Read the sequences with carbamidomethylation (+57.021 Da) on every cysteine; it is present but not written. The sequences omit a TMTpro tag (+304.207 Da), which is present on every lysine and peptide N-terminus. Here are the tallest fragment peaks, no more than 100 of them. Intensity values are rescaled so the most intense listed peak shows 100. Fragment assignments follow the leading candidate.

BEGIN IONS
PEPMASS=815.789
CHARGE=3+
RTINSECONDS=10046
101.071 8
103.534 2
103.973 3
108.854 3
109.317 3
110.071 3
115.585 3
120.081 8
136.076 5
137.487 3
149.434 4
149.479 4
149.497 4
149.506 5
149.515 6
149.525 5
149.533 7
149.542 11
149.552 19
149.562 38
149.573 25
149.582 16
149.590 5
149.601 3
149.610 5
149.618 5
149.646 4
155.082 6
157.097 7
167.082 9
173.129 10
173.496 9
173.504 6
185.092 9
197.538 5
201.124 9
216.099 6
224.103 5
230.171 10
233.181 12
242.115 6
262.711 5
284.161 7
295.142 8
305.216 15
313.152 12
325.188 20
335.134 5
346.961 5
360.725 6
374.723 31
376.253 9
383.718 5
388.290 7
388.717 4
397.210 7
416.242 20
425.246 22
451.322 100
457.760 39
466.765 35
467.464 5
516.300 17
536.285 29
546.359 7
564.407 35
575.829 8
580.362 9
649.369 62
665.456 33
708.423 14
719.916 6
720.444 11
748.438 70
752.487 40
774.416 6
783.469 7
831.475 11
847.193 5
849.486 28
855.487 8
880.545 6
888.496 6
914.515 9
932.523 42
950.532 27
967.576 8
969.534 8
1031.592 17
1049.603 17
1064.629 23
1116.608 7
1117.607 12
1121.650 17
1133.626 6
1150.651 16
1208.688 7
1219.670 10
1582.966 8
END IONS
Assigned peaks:
451.322 y1 +K
564.407 y2 +I
665.456 y3 +T
752.487 y4 +S
880.545 y5 +Q
967.576 y6 +S
1064.629 y7 +P
1121.650 y8 +G
1208.688 y9 +S
376.253 b1 +A
536.285 b2 +C
649.369 b3 +L
748.438 b4 +V
849.486 b5 +T
950.532 b6 +T
1049.603 b7 +V
1150.651 b8 +T
831.475 b5-18
932.523 b6-18
1031.592 b7-18
1219.670 b9-18
720.444 a4
155.082 int(GP)
157.097 int(PS-28)
167.082 int(PS-18)
173.129 int(VT-28)
185.092 int(PS)
201.124 int(VT)
216.099 int(SQ)
224.103 int(SGP-18)
242.115 int(SGP)
295.142 int(PSQ-18)
313.152 int(PSQ)
101.071 imm(Q)
305.216 cleaved tag
Peptide call: ACLVTTVTSSGPSQSTIK
Confidence in the match: 99%
Formula: C92[13C]14H183N23[15N]4O35S
Monoisotopic mass: 2444.3442 Da
Matched intensity: 55%
Source protein: WD repeat-containing protein 11 (Wdr11, Q8K1X1)
Residues: 1033-1050
Order not shown by the fragments: none

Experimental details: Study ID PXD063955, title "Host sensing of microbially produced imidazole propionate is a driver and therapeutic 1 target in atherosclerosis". The sample derives from Mus musculus. Digestion enzyme: trypsin. Data were collected with HCD fragmentation on Orbitrap Fusion.